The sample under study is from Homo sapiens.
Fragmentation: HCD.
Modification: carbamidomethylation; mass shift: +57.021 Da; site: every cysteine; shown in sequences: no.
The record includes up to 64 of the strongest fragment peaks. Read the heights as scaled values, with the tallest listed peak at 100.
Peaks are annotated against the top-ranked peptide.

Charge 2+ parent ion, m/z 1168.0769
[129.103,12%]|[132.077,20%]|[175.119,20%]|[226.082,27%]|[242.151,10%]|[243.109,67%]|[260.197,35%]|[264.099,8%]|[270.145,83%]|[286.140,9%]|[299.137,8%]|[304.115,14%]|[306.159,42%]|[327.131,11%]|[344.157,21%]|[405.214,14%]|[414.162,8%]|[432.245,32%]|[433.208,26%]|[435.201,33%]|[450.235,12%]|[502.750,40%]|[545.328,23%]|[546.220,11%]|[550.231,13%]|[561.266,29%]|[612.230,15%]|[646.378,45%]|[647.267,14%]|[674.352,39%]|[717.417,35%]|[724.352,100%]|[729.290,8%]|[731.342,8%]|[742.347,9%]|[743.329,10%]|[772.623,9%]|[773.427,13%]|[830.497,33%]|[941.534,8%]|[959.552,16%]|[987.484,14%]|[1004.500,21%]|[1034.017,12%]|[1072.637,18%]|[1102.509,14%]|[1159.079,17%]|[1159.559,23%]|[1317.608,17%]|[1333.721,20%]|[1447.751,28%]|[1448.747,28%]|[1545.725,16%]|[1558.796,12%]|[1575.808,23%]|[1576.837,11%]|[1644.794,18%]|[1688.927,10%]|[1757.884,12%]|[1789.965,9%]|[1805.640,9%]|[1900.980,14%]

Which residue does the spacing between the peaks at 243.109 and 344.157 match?
The gap comes to 101.048. The residue that fits is threonine (T), residue mass 101.048.

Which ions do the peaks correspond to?
260.197 → y2 +LK
432.245 → y4 +GD
545.328 → y5 +L
646.378 → y6 +T
717.417 → y7 +A
830.497 → y8 +L
959.552 → y9 +E
1072.637 → y10 +L
1333.721 → y12 +CT
1447.751 → y13 +N
1575.808 → y14 +Q
1789.965 → y16 +TL
243.109 → b2 +NQ
344.157 → b3 +T
546.220 → b5 +SD
647.267 → b6 +T
129.103 → y1-H2O
941.534 → y9-H2O
1558.796 → y14-NH3
987.484 → y18-H2O^2
226.082 → b2-NH3
327.131 → b3-NH3
414.162 → b4-NH3
742.347 → b7-H2O
743.329 → b7-NH3
1159.079 → precursor-H2O^2
1159.559 → precursor-NH3^2
242.151 → LQ internal
286.140 → LGD internal
304.115 → TSD internal
1448.747 → y13 isotope

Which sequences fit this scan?
1. NQTSDTLQNCTLELATLGDLK 0.99

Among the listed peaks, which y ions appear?
y2, y4, y5, y6, y7, y8, y9, y10, y12, y13, y14 and y16.

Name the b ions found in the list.
b2, b3, b5 and b6.

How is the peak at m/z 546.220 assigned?
The signal at m/z 546.220 corresponds to b5, namely the first 5 residues (NQTSD), charge 1+.